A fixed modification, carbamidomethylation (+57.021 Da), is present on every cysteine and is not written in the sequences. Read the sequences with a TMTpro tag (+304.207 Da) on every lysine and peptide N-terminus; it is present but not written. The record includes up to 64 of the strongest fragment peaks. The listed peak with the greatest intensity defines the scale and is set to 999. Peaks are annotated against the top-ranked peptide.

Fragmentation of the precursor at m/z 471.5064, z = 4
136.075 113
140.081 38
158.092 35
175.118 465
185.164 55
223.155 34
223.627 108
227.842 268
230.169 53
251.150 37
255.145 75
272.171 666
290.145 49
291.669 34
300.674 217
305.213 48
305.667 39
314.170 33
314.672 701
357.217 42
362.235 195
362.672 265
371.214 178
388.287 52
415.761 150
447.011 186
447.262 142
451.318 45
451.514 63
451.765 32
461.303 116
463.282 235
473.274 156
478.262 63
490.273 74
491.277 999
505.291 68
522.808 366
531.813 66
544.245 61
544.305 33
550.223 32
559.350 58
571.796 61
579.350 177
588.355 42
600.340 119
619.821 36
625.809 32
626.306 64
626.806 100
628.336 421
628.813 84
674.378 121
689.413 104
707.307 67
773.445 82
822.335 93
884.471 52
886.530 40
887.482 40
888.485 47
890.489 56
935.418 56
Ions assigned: 175.118 = y1 +R, 272.171 = y2 +P, 571.796 = y7++, 362.235 = b1 +G, 491.277 = b2 +E, 628.336 = b3 +H, 314.672 = b3++, 371.214 = b4++ +L, 478.262 = b6++ +VD, 158.092 = y1-NH3, 255.145 = y2-NH3, 415.761 = y5-H3PO4++, 522.808 = y7-H3PO4++, 579.350 = y8-H3PO4++, 619.821 = y8-NH3++, 305.667 = b3-H2O++, 463.282 = a2, 600.340 = a3, 447.011 = parent-H3PO4++++, 223.155 = internal HL-CO, 251.150 = internal HL, 305.213 = whole tag, 447.262 = parent-H3PO4++++ iso1
Peptide matches:
#1 GEHLVDGKS(+79.97)PR [99%]
Mods: phosphorylation on S9
Monoisotopic mass: 1881.9959 Da
Mass error: +0.3 ppm
Matched intensity: 63%
Backbone bonds with an ion: 7 of 10
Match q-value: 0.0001
Precursor neutral mass: 1881.996 Da

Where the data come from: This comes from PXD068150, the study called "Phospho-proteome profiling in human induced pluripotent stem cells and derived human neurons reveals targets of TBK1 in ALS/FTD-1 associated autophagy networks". The biological material was derived from Homo sapiens. Recorded for this sample: method: TMTpro 18-plex, Orbitrap HCD MS2. Protease: trypsin. Fragmentation technique: HCD.